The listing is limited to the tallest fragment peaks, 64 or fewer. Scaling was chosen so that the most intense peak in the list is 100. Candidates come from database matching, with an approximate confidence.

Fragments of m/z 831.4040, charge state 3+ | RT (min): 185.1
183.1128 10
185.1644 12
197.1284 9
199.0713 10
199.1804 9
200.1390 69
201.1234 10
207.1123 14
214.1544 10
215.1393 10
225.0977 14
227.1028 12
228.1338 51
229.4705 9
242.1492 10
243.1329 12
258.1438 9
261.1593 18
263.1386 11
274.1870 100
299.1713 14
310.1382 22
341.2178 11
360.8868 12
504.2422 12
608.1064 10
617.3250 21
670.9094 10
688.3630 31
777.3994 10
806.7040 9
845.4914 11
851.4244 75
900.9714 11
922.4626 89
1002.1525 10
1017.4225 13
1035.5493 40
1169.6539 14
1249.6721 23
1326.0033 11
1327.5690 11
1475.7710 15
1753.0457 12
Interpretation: NIASTWDDNPETLLAYALDDVR
Conf.: 99%
Modified residues: none | Chemical formula: C109H166N28O39 | Theoretical neutral mass: 2491.1867 Da | Bond coverage: 11 of 21 | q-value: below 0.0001 | Protein's organism: Chlorobaculum tepidum | Observed mass: 2491.190 Da | Residues the ladder does not order: N1-I2, S4-N9, P10-E11, T12-L13, V21-R22
Annotated peaks:
274.1870 → y2
922.4626 → y8
851.4244 → y7
200.1390 → a2
228.1338 → b2
1035.5493 → y9
688.3630 → y6
1249.6721 → y11
617.3250 → y5
1475.7710 → y13
299.1713 → b3
1017.4225 → b9
227.1028 → PE internal
504.2422 → y4
215.1393 → TL internal
197.1284 → TL-H2O internal

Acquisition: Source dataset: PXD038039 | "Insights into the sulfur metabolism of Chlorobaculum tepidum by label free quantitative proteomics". Origin (species): Chlorobaculum tepidum TLS. Conditions of this sample: material: whole cell lysate; time: 20 hours post incubation. The protein sample was treated with trypsin for digestion. Fragmentation method: HCD.